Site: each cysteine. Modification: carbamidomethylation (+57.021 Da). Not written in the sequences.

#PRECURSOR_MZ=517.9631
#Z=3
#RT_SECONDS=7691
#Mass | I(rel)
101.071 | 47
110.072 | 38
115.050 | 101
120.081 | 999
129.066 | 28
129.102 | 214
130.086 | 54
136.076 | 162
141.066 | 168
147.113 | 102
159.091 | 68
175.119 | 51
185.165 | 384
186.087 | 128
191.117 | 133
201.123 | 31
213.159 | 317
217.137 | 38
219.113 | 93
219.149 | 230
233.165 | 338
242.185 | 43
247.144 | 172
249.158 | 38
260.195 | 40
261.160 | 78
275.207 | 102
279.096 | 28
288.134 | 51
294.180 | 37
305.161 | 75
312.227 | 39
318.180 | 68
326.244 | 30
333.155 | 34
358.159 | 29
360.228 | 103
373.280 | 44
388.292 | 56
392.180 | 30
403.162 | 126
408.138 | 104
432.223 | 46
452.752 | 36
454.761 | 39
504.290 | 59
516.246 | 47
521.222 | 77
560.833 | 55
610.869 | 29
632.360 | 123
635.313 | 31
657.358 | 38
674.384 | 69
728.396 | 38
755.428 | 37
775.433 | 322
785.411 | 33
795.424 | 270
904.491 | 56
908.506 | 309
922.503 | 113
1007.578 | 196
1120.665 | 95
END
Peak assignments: 147.11 y1, 275.21 y2, 388.29 y3, 632.36 y5, 795.42 y6, 908.51 y7, 454.76 y7^2+, 1007.58 y8, 504.29 y8^2+, 1120.67 y9, 560.83 y9^2+, 115.05 b2, 186.09 b3, 333.16 b4, 432.22 b5, 129.10 y1-H2O, 130.09 y1-NH3, 305.16 a4, 101.07 internal GA-CO, 129.07 internal GA, 185.17 internal VL-CO, 191.12 internal AF-CO, 213.16 internal VL, 219.11 internal AF, 219.15 internal FV-CO, 242.19 internal IK, 247.14 internal FV, 279.10 internal YD, 312.23 internal VLV, 318.18 internal AFV, 326.24 internal LVL, 358.16 internal DEI, 360.23 internal FVL, 392.18 internal LYD, 408.14 internal YDE, 521.22 internal LYDE, 120.08 F immonium, 136.08 Y immonium
Possible identities: {"GGAFVLVLYDEIKK": "firm, 99%"}
Mods: none | Elemental formula: C74H118N16O20 | Calculated monoisotopic mass: 1550.8708 Da | Mass error: -2.2 ppm | Bonds covered: 11 of 13 | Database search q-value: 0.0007 | Observed mass: 1550.867 Da | Stretches of unproven order: D10-E11

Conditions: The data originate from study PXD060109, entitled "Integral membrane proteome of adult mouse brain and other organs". The sample originates from Mus musculus. Sample conditions: genotype: wild type; material: kidney; extract: integral membrane fraction (carbonate-extracted); time: adult. The sample was digested using trypsin.